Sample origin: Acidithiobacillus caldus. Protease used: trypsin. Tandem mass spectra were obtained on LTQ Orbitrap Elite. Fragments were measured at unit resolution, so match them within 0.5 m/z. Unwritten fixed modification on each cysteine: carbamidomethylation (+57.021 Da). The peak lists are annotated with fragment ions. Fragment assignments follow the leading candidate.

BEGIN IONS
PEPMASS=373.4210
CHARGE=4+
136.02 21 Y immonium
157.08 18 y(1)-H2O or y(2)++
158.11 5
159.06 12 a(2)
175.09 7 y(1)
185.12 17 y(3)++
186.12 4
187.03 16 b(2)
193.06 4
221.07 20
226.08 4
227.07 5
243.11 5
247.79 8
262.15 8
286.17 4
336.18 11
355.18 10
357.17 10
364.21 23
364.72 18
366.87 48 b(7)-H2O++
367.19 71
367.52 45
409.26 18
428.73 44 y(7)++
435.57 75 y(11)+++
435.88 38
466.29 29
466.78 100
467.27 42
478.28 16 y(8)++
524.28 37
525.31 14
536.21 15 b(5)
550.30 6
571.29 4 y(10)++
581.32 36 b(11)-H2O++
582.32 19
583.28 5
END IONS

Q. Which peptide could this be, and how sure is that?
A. DAYDAVDSREGHR
How sure: high, 99%
Competing matches: none

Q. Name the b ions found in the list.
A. b2 and b5.

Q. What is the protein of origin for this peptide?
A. mannose-1-phosphate guanylyltransferase (BAE30_01215, A0A1E7Z2U2), residues 69 to 81; the same sequence is also encoded elsewhere (other genes: 1).

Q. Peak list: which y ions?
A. y1, y3, y7, y8, y10 and y11.